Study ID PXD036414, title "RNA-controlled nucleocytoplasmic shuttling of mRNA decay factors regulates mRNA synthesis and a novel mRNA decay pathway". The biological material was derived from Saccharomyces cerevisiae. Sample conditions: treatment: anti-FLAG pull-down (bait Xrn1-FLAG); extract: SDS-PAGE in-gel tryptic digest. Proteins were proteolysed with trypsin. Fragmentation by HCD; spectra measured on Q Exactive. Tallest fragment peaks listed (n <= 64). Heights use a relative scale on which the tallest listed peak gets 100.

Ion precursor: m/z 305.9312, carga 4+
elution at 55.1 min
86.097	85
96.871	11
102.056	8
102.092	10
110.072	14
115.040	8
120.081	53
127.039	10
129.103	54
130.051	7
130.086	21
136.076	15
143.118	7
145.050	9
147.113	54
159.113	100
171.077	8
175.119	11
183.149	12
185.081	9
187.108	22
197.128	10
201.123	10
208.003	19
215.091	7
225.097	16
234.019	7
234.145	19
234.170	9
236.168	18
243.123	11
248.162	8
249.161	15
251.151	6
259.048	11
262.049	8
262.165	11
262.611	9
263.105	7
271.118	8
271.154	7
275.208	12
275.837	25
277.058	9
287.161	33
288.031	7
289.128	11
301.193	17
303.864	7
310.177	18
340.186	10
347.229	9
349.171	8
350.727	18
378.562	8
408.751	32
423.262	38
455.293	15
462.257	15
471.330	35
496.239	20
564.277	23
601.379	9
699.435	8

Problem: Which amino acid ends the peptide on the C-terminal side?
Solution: Lysine (K)

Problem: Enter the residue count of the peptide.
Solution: The peptide has 11 residues.

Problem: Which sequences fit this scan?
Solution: SSHPIEVPVKK, 99%

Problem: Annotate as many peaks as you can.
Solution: 86.097 (immonium L/I), 102.056 (immonium E), 110.072 (immonium H), 129.103 (y1-H2O), 130.086 (y1-NH3), 147.113 (y1), 236.168 (y4++), 275.208 (y2), 303.864 (y8+++), 340.186 (int. PIE), 378.562 (y10+++), 455.293 (y8++), 471.330 (y4), 699.435 (y6)

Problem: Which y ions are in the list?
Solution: y1, y2, y4, y6, y8 and y10.

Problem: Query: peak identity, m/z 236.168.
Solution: The signal at m/z 236.168 corresponds to y4++, namely the last 4 residues (PVKK), charge 2+.

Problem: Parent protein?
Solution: Aminopeptidase 2, mitochondrial (APE2, P32454), residues 459 to 469.